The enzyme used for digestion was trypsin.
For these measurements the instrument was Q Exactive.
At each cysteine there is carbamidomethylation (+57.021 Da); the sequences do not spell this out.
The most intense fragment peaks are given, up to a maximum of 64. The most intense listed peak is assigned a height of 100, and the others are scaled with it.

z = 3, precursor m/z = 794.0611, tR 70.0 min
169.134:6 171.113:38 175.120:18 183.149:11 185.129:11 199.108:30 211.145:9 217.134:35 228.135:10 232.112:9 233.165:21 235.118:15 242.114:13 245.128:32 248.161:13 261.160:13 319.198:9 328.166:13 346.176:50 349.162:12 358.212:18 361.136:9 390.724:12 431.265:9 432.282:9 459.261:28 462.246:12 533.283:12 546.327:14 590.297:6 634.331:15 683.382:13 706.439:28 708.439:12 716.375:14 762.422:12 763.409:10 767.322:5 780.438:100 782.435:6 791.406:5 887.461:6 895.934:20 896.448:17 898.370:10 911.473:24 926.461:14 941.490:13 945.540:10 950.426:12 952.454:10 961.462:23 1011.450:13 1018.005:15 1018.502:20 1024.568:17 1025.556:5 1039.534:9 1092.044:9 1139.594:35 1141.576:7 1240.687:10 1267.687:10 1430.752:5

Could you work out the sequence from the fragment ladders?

Precursor m/z 794.0611, charge 3+, neutral mass 2379.161 Da.

y series read C-terminus first; origin at water plus a proton (19.018):
y2 248.161: +229.143 = possibly K + T (order not shown)
y3 319.198: +71.037 = A
y4 432.282: +113.084 = L/I
y5 546.327: +114.045 = N
y6 683.382: +137.055 = H
y7 780.438: +97.056 = P
y8 911.473: +131.035 = M
y9 1024.568: +113.095 = L/I
y10 1139.594: +115.026 = D
y11 1267.687: +128.093 = K
y12 1430.752: +163.065 = Y
Intact peptide (MH+) less the final y ion: 949.42 = a gap, left open

b-ion ladder, read starting at the N-terminus, from a single proton (1.007):
b2 199.108: +198.101 = possibly P + T (order not shown)
b3 346.176: +147.068 = F
b4 459.261: +113.085 = L/I
b5 590.297: +131.036 = M
b 950.426: +360.129 = a gap, left open

Putting the steps together: {198.101}FLM{360.129}YKDLMPHNLA{229.143}. This is not a full sequence. L = Leu or Ile.

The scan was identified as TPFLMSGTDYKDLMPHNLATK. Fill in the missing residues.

TP weighs 198.100, for the gap of 198.101.
SGTD weighs 360.128, for the gap of 360.129.
TK weighs 229.143, for the gap of 229.143.
Whole peptide: calculated 2379.160 Da, measured 2379.161.

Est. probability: 99%
Peak identities: a2 at 171.113, internal LA at 185.129, b2 at 199.108, internal PF-28 at 217.134, internal NL at 228.135, internal FL-28 at 233.165, internal PH at 235.118, internal PF at 245.128, y2 at 248.161, internal FL at 261.160, y3 at 319.198, b3-18 at 328.166, b3 at 346.176, internal PHN at 349.162, internal PFL at 358.212, internal SGTD at 361.136, y7^2 at 390.724, a4 at 431.265, y4 at 432.282, b4 at 459.261, internal PHNL at 462.246, internal PHNLA at 533.283, y5 at 546.327, b5 at 590.297, internal PHNLAT at 634.331, y6 at 683.382, y7-18 at 762.422, y7-17 at 763.409, y7 at 780.438, y16^2 at 895.934, y8 at 911.473, b9 at 950.426, y17-18^2 at 952.454, y17^2 at 961.462, y18^2 at 1018.005, y18^2 M+1 at 1018.502, y9 at 1024.568, y10 at 1139.594, y11 at 1267.687, y12 at 1430.752